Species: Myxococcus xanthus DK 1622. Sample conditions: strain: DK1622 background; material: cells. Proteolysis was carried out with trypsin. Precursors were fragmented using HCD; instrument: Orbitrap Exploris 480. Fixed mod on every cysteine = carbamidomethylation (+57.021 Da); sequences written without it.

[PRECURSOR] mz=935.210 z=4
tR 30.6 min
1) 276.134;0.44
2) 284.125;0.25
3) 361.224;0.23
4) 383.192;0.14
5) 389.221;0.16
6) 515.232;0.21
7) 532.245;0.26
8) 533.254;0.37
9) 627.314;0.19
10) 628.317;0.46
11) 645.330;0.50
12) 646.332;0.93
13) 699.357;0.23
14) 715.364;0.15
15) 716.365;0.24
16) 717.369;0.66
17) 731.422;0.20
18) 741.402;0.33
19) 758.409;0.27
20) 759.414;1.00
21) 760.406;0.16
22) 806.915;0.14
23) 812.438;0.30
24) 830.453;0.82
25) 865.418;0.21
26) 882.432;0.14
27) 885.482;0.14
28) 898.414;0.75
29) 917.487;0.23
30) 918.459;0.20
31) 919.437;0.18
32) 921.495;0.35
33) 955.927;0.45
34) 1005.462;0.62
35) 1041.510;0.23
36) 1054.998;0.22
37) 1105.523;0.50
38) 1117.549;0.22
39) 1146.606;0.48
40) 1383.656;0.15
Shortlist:
1) AFGLPGGHLAPGAPADVTVVDPDAEWTVDAHQFHSR [90%]
Mods: none
Calculated mass: 3736.8023 Da
Share of listed intensity explained: 38%
Bonds covered: 12 of 35
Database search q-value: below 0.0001
Stretches of unproven order: A1-G3, P5-A10, P11-A13, P14-D16, P22-E25, W26-D29, A30-R36
Assignments: b3 at 276.134; internal-PAD at 284.125; a4 at 361.224; internal-PADV at 383.192; b4 at 389.221; b16^2+ at 715.364; y7-NH3 at 865.418; y7 at 882.432; y15^2+ at 898.414; b10 at 921.495; y16^2+ at 955.927; y17^2+ at 1005.462; y18^2+ at 1054.998; y19^2+ at 1105.523; b13 at 1146.606; y11 at 1383.656